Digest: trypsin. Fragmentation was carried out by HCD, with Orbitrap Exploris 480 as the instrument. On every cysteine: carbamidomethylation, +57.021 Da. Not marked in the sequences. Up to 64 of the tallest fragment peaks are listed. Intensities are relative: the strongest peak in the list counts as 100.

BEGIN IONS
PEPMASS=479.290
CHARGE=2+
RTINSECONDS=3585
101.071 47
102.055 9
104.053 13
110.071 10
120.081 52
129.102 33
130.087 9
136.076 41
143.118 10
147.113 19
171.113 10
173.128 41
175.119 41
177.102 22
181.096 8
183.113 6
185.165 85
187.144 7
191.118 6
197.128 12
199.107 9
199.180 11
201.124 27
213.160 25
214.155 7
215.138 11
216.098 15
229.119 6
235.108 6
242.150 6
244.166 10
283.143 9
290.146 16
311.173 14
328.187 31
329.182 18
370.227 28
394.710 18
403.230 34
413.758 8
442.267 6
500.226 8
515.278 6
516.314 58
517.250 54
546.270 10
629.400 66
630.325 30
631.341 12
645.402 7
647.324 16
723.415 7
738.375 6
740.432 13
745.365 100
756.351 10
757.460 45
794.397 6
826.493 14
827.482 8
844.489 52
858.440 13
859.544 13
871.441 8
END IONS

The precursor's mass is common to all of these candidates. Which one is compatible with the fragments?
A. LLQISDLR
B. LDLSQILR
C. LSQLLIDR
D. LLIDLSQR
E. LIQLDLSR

The answer is C, LSQLLIDR.

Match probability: 0.99
Explained peaks:
* 175.119 = y1
* 290.146 = y2
* 403.230 = y3
* 516.314 = y4
* 629.400 = y5
* 757.460 = y6
* 844.489 = y7
* 201.124 = b2
* 329.182 = b3
* 442.267 = b4
* 740.432 = y6-NH3
* 370.227 = y6-H2O(2+)
* 183.113 = b2-H2O
* 311.173 = b3-H2O
* 173.128 = a2
* 101.071 = imm Q